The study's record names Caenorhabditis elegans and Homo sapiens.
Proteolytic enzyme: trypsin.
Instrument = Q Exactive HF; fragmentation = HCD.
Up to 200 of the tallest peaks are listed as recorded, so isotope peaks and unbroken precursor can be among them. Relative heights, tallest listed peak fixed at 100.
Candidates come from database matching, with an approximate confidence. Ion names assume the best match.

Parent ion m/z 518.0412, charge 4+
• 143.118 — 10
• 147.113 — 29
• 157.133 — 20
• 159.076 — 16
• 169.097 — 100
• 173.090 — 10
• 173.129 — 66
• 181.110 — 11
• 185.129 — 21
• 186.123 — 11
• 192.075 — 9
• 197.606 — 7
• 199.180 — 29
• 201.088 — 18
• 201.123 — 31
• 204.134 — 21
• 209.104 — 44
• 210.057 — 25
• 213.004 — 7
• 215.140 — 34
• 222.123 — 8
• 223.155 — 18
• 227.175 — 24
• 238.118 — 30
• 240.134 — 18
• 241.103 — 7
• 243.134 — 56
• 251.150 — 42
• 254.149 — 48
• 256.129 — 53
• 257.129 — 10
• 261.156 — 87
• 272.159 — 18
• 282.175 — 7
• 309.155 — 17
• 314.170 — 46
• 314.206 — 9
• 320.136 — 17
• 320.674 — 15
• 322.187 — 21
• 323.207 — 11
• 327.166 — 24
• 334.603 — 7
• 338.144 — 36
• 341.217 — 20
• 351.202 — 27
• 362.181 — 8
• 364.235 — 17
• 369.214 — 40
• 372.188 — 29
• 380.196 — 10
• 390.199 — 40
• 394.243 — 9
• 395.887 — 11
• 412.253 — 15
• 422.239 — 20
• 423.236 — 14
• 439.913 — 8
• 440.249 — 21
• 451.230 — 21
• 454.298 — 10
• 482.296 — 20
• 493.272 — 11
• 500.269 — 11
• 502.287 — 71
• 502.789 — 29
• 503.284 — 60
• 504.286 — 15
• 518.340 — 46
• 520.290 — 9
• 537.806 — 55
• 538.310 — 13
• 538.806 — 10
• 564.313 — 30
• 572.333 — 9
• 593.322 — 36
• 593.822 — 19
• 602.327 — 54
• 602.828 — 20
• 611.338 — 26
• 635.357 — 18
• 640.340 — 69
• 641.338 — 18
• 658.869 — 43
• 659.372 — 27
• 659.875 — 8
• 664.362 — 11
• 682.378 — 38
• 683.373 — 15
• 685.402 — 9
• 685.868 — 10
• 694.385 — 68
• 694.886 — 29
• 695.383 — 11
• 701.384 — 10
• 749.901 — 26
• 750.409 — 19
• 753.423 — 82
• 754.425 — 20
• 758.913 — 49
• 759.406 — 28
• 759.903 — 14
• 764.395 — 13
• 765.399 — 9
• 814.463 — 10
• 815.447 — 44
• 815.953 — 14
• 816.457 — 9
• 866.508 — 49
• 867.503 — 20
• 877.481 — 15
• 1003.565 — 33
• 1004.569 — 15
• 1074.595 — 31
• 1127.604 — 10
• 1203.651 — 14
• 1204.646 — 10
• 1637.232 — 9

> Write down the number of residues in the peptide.
20 residues long.

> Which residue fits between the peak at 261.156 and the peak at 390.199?
A difference of 129.043 is observed; it matches glutamate (E), residue mass 129.043.

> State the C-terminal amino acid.
K (lysine).

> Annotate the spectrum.
169.097 b2 | 261.156 y3 | 753.423 b8 | 502.287 y9^2+ | 640.340 y6 | 694.385 y13^2+ | 173.129 internal SL-CO | 503.284 y5 | 243.134 internal LE | 537.806 y10^2+ | 602.327 b12^2+ | 256.129 internal PAS | 866.508 b9 | 758.913 y14^2+ | 254.149 internal ASL-H2O | 314.170 internal LEA | 815.447 y15^2+ | 209.104 internal AH | 658.869 b13^2+ | 251.150 internal HL | 390.199 y4 | 369.214 internal PASL | 682.378 b7 | 593.322 b12-H2O^2+ | 338.144 internal EAH | 215.140 internal LE-CO | 1003.565 y9 | 201.123 internal SL | 1074.595 y10 | 238.118 internal PAS-H2O | 199.180 internal LL-CO | 694.886 y13^2+ M+1 | 502.789 y9^2+ M+1 | 147.113 y1 | 372.188 y4-H2O | 659.372 b13^2+ M+1 | 611.338 internal PASLLE | 749.901 y14-H2O^2+ | 227.175 internal LL | 327.166 b4 | 322.187 internal AHL | 440.249 b5 | 204.134 y2 | 451.230 internal LEAH | 185.129 internal AL | 602.828 b12^2+ M+1 | 422.239 b5-H2O | 157.133 internal AL-CO | 482.296 internal PASLL | 754.425 b8 M+1 | 750.409 y14-H2O^2+ M+1 | 593.822 b12-H2O^2+ M+1 | 240.134 b3 | 641.338 y6 M+1 | 272.159 internal ASL | 201.088 internal EA | 223.155 internal HL-CO | 320.136 internal EAH-H2O | 364.235 internal HLI | 309.155 b4-H2O | 159.076 internal AS | 504.286 y5 M+1 | 320.674 y6^2+ | 412.253 a5 | 1004.569 y9 M+1 | 815.953 y15^2+ M+1 | 1203.651 b12 | 538.310 y10^2+ M+1 | 181.110 internal AH-CO | 664.362 b7-H2O | 695.383 y13^2+ M+2 | 186.123 y2-H2O | 173.090 internal EA-CO | 380.196 internal HLE | 685.868 y13-NH3^2+ | 1204.646 b12 M+1 | 314.206 internal SLL | 816.457 y15^2+ M+2 | 362.181 internal HLE-H2O | 659.875 b13^2+ M+2 | 222.123 b3-H2O

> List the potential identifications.
1. APASLLEALEAHLIHLEGGK, 99%

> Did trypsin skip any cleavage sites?
Count: 0.

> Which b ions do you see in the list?
b2, b3, b4, b5, b7, b8, b9, b12 and b13.